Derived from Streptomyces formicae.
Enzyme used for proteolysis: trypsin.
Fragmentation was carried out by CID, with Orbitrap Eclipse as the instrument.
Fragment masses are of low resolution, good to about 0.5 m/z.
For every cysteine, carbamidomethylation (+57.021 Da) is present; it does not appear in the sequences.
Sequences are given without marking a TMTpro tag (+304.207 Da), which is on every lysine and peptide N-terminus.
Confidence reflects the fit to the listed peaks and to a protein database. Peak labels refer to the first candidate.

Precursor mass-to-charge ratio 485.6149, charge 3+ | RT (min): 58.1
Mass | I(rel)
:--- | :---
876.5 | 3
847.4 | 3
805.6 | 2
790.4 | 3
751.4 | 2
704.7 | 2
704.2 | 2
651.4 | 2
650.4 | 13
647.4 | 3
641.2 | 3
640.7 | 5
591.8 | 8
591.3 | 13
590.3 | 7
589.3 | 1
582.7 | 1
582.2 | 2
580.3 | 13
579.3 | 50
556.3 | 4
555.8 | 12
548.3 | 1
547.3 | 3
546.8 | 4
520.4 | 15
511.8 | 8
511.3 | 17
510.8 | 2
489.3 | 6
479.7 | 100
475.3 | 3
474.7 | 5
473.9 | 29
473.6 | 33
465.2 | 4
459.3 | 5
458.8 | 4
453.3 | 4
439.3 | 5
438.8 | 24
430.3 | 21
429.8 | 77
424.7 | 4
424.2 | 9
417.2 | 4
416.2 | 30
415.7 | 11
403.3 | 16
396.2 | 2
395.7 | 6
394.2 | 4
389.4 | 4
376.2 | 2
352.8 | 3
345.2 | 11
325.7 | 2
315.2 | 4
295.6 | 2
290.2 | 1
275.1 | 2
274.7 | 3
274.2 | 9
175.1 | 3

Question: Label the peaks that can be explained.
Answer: y1 +R (175.1) | y2 +V (274.2) | y3 +A (345.2) | y4 +A (416.2) | y5 +Y (579.3) | y6 +A (650.4) | y6²⁺ (325.7) | y7 +T (751.4) | y7²⁺ (376.2) | b2 +LA (489.3) | b3 +T (590.3) | b4 +G (647.4) | b6²⁺ +GT (403.3) | b7 +A (876.5) | b7²⁺ (438.8) | b8²⁺ +Y (520.4) | b9²⁺ +A (555.8) | b10²⁺ +A (591.3) | y8-H2O (790.4) | y9-H2O (847.4) | y9-H2O²⁺ (424.2) | b7-H2O²⁺ (429.8) | b8-H2O²⁺ (511.3) | b9-H2O²⁺ (546.8) | precursor-H2O³⁺ (479.7) | y4 M+1 (417.2) | y5 M+1 (580.3) | y6 M+1 (651.4)

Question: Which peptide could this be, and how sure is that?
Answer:
- LATGGTAYAAVR (99%)

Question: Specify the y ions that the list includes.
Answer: y1, y2, y3, y4, y5, y6 and y7.